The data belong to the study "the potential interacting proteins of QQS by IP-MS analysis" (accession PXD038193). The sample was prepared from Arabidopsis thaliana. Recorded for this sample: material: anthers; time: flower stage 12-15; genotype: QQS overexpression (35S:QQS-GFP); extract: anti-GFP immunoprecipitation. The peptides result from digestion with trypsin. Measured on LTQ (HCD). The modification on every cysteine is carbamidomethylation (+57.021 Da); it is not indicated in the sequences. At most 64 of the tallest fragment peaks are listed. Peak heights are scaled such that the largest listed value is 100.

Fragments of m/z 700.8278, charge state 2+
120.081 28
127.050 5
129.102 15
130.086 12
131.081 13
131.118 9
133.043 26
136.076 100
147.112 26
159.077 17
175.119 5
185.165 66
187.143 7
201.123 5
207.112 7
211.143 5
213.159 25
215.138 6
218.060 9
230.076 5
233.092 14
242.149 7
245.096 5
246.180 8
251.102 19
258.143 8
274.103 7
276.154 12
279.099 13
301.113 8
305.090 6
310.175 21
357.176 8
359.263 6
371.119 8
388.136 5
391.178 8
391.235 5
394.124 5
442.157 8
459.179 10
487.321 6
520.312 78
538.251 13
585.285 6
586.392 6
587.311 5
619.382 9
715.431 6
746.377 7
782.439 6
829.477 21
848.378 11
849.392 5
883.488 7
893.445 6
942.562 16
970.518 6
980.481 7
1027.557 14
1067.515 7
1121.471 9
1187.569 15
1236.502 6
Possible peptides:
1) DAFSSFNGVTEAR	0.90
Theoretical neutral mass: 1399.6368 Da | Precursor error: +3.0 ppm | Matched intensity: 9% | Measured neutral mass: 1399.641 Da | Stretches of unproven order: D1-F3, N7-A12
Assignments:
imm(F): 120.081
a2: 159.077
y1: 175.119
y7: 746.377
y8: 893.445
y9: 980.481
y10: 1067.515
Likely also present: YDDGTFYFDEK/2 at m/z 700.29, with y1 147.112, y2 276.154, b2 279.099, b3 394.124, y4 538.251, y6 848.378, y9 1121.471, y10 1236.502